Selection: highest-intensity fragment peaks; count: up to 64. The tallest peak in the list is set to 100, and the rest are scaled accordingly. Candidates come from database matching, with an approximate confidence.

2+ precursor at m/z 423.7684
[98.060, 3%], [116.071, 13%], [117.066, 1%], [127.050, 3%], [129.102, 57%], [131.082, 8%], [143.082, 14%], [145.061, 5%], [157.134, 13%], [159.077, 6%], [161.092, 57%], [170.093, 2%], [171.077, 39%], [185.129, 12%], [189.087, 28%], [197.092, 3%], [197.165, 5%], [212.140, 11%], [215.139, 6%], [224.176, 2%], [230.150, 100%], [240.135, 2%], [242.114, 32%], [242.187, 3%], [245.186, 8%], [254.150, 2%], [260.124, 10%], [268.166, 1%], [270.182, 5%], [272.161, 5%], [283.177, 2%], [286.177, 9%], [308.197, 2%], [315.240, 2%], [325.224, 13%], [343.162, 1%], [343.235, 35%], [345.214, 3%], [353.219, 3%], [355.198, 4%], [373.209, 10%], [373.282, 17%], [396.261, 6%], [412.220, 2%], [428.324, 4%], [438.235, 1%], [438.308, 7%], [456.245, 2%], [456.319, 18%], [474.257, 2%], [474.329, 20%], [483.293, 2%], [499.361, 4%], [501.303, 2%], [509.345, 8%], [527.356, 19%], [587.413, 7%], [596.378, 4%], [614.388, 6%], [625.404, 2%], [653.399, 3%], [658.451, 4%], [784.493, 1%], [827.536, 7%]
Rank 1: TSAITKIL
Match confidence: 99%
Next best: none found
Modifications: none
Molecular formula: C38H71N9O12
Error: +0.0 ppm
Matched intensity: 47%
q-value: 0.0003
Measured neutral mass: 845.522 Da
Order taken from the database: T1-S2
Fragment annotation: 161.092: a2, 171.077: b2-H2O, 189.087: b2, 242.114: b3-H2O, 245.186: y2, 254.150: SAI-H2O internal, 260.124: b3, 268.166: AIT-H2O internal, 272.161: SAI internal, 286.177: AIT internal, 325.224: ITK-H2O internal, 343.235: ITK internal, 345.214: a4, 355.198: b4-H2O, 373.209: b4, 373.282: y3, 456.245: b5-H2O, 456.319: y4-H2O, 474.257: b5, 474.329: y4, 587.413: y5, 658.451: y6

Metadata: Species sampled: Caenorhabditis elegans. Conditions of this sample: strain: syp-4::ha(ie29); gfp::cosa-1(meIs8); genotype: HA-tagged SYP-4, GFP-tagged COSA-1; material: meiotic nuclei from germline; time: young adult (48 hours after L1); medium: peptone-enriched nematode growth medium with E. coli OP50; treatment: bait: anti-HA antibody (SYP-4::HA); extract: anti-HA immunoprecipitation, in-gel digestion. The protease used was chymotrypsin.